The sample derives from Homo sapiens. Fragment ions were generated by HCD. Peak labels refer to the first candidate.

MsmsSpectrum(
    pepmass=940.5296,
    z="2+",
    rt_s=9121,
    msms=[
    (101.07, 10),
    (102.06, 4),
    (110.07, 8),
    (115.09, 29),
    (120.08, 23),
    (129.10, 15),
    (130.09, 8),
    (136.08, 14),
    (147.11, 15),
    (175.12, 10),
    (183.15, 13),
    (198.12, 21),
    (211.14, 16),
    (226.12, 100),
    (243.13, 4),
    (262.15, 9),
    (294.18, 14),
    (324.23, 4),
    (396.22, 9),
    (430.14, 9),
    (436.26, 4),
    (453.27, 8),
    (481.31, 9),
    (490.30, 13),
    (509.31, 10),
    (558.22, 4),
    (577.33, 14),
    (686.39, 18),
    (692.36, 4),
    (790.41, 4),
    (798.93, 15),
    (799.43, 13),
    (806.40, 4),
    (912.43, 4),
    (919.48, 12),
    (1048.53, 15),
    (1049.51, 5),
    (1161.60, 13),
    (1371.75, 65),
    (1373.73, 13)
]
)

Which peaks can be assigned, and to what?
101.07 = immonium Q | 102.06 = immonium E | 120.08 = immonium F | 129.10 = y1-H2O+ | 130.09 = y1-NH3+ | 147.11 = y1+ | 183.15 = int. LP-CO | 198.12 = int. PQ-CO | 211.14 = int. LP | 226.12 = int. PQ | 243.13 = int. LE | 294.18 = y2+ | 324.23 = int. PLL | 396.22 = int. GLPQ | 436.26 = int. LPQP | 453.27 = int. PLLE | 481.31 = a5+ | 490.30 = y4+ | 509.31 = b5+ | 577.33 = y5+ | 686.39 = y12++ | 692.36 = y6+ | 790.41 = y14-NH3++ | 798.93 = y14++ | 806.40 = y7+ | 919.48 = y8+ | 1048.53 = y9+ | 1161.60 = y10+ | 1371.75 = y12+ | 1373.73 = b13-NH3+

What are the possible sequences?
LGLPQPLLELNDSPVFK, probability 0.99

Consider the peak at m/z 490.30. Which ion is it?
m/z 490.30 is due to y4+, that is, the last 4 residues (PVFK), charge 1+.

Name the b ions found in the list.
b5.

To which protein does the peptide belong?
Exportin-5 (XPO5, Q9HAV4), residues 814 to 830.

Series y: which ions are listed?
y1, y2, y4, y5, y6, y7, y8, y9, y10, y12 and y14.